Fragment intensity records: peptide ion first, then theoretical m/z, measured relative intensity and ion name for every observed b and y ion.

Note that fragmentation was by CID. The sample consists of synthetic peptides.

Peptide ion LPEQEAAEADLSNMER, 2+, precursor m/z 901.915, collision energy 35
304.162 4 y2
340.187 3 b3
435.202 6 y3
468.216 10 y8++
468.245 10 b4
549.245 16 y4
568.256 1 y10++
597.288 19 b5
636.277 45 y5
668.296 16 y12++
668.325 16 b6
732.325 4 y13++
739.362 14 b7
749.361 76 y6
796.846 3 y14++
845.373 57 y15++
864.388 65 y7
868.405 28 b8
935.425 100 y8
939.442 13 b9
1054.469 44 b10
1064.468 83 y9
1135.505 99 y10
1167.553 13 b11
1206.542 88 y11
1254.585 4 b12
1335.584 43 y12
1368.628 3 b13
1463.643 14 y13
1499.668 3 b14
1592.686 18 y14
1628.711 6 b15
1689.738 1 y15

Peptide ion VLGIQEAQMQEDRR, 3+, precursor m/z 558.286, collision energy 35
166.114 1 y2++
175.119 1 y1
213.160 5 b2
223.627 1 y3++
270.181 1 b3
288.148 1 y4++
331.220 1 y2
352.178 1 y5++
383.265 1 b4
417.698 1 y6++
481.727 1 y7++
511.324 1 b5
517.246 1 y8++
575.290 1 y4
581.767 3 y9++
640.366 1 b6
645.796 14 y10++
702.338 2 y11++
703.348 2 y5
711.404 1 b7
730.849 100 y12++
749.870 1 b13++
787.391 7 y13++
834.389 1 y6
839.462 1 b8
962.447 1 y7
970.503 1 b9
1033.484 1 y8
1227.604 1 b11
1342.631 1 b12

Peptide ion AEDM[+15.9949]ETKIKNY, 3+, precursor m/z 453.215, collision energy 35
182.081 2 y1
201.087 8 b2
269.155 1 y4++
296.124 1 y2
316.114 1 b3
333.203 1 y5++
383.727 7 y6++
424.219 1 y3
448.248 1 y7++
463.149 1 b4
531.760 1 b9++
537.303 1 y4
579.279 100 y9++
592.192 1 b5
643.800 11 y10++
665.398 1 y5
693.240 1 b6
766.446 1 y6
821.335 1 b7
895.488 1 y7
934.419 1 b8
1042.524 1 y8
1062.514 1 b9

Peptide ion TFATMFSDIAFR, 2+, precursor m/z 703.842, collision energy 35
249.123 11 b2
320.160 8 b3
322.187 17 y2
393.224 22 y3
421.208 8 b4
428.222 1 y7++
493.742 3 y8++
506.309 27 y4
544.266 2 y9++
552.249 18 b5
579.784 9 y10++
621.336 25 y5
653.318 4 y11++
708.367 6 y6
786.349 6 b7
855.436 100 y7
901.376 7 b8
986.476 37 y8
1014.460 12 b9
1085.497 16 b10
1087.524 30 y9
1158.561 41 y10
1232.566 6 b11